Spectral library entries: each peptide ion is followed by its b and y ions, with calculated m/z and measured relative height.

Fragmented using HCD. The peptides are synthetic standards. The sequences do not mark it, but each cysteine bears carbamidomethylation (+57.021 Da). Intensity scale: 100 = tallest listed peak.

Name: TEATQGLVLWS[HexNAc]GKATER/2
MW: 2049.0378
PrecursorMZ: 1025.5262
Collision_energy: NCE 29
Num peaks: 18
175.119 41 y1+
302.135 53 b3+
403.182 32 b4+
405.209 33 y3+
476.246 44 y4+
531.241 9 b5+
588.262 15 b6+
661.363 62 y6+
701.346 36 b7+
800.415 47 b8+
823.425 14 b14++
913.499 14 b9+
951.474 60 y7+
1137.553 74 y8+
1250.638 100 y9+
1349.706 51 y10+
1462.790 14 y11+
1519.812 45 y12+

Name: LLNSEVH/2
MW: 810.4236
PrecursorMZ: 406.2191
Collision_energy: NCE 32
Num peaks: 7
156.077 100 y1+
227.175 13 b2+
255.145 38 y2+
384.188 6 y3+
471.220 15 y4+
585.263 43 y5+
698.347 17 y6+

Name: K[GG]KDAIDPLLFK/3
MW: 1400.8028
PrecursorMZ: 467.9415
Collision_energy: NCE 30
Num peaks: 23
147.113 13 y1+
279.156 3 b4++
294.181 26 y2+
309.205 52 y5++
335.698 2 b5++
366.718 8 y6++
371.240 4 b2+
393.211 11 b6++
407.265 27 y3+
441.738 4 b7++
486.267 3 b3+
498.280 2 b8++
520.349 17 y4+
557.304 33 b4+
580.340 3 y10++
617.402 100 y5+
670.388 11 b5+
732.429 38 y6+
785.415 11 b6+
845.513 3 y7+
916.550 1 y8+
995.552 1 b8+
1031.577 5 y9+

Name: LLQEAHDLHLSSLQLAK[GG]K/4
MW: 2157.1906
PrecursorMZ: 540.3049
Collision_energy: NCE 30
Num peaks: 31
147.113 17 y1+
227.175 32 b2+
230.648 2 y3++
287.190 11 y4++
355.234 8 b3+
389.251 39 y2+
448.902 4 b12+++
460.288 91 y3+
484.277 3 b4+
529.275 47 b9++
535.302 6 y13+++
555.314 5 b5+
573.372 100 y4+
585.817 19 b10++
629.333 34 b11++
644.681 14 y16+++
672.849 64 b12++
682.376 38 y17+++
701.430 26 y5+
729.391 28 b13++
793.420 48 b14++
807.400 11 b7+
814.515 4 y6+
837.968 5 y14++
849.962 6 b15++
885.481 4 b16++
902.489 5 y15++
920.484 9 b8+
988.579 10 y8+
1057.542 6 b9+
1101.663 4 y9+

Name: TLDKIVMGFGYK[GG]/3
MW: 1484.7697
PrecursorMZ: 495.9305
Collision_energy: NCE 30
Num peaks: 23
212.613 5 y2++
215.139 23 b2+
241.124 3 y3++
261.156 100 y1+
286.176 2 b5++
314.658 4 y4++
330.166 6 b3+
335.710 2 b6++
424.219 49 y2+
429.741 3 b8++
458.261 10 b4+
481.241 40 y3+
571.345 18 b5+
628.309 23 y4+
636.326 4 y10++
670.413 35 b6+
685.330 20 y5+
816.371 11 y6+
858.475 29 b8+
915.439 5 y7+
1005.544 2 b9+
1028.523 4 y8+
1062.565 2 b10+

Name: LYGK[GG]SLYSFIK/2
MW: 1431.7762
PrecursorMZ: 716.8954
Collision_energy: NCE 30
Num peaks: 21
147.113 23 y1+
260.197 14 y2+
277.155 24 b2+
334.176 6 b3+
407.265 10 y3+
494.297 23 y4+
550.311 15 y8++
576.314 13 b4+
578.822 35 y9++
657.361 24 y5+
660.353 51 y10++
663.346 13 b5+
770.445 19 y6+
776.430 4 b6+
857.477 82 y7+
939.493 3 b7+
1099.615 15 y8+
1156.636 100 y9+
1173.594 9 b9+
1286.678 3 b10+
1319.699 8 y10+

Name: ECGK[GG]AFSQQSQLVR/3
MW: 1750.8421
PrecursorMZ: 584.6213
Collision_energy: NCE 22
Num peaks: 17
175.119 28 y1+
274.187 15 y2+
290.081 18 b2+
387.271 19 y3+
429.743 14 y7++
473.259 20 y8++
515.330 28 y4+
546.793 16 y9++
582.312 21 y10++
602.362 100 y5+
730.421 65 y6+
731.892 66 y12++
807.345 12 b6+
811.907 8 y13++
858.479 10 y7+
945.511 13 y8+
1022.436 7 b8+

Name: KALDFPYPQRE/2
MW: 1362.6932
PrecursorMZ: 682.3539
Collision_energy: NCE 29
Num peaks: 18
200.139 10 b2+
304.162 3 y2+
313.223 13 b3+
395.198 3 y6++
428.250 30 b4+
432.220 2 y3+
468.732 3 y7++
529.273 25 y4+
575.319 25 b5+
608.827 5 b10++
672.372 1 b6+
692.336 8 y5+
789.389 100 y6+
835.435 8 b7+
936.457 54 y7+
1051.484 24 y8+
1164.568 23 y9+
1235.605 20 y10+

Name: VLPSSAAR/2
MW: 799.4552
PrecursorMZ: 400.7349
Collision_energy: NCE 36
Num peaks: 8
175.119 26 y1+
213.160 7 b2+
246.156 3 y2+
294.659 15 y6++
317.193 6 y3+
404.225 35 y4+
491.257 100 y5+
588.310 76 y6+

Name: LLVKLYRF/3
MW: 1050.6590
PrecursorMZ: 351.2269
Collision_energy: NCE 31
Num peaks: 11
166.086 1 y1+
227.175 3 b2+
322.187 4 y2+
363.719 16 y5++
413.253 4 y6++
454.339 2 b4+
469.795 1 y7++
485.251 34 y3+
598.335 100 y4+
726.430 72 y5+
825.498 11 y6+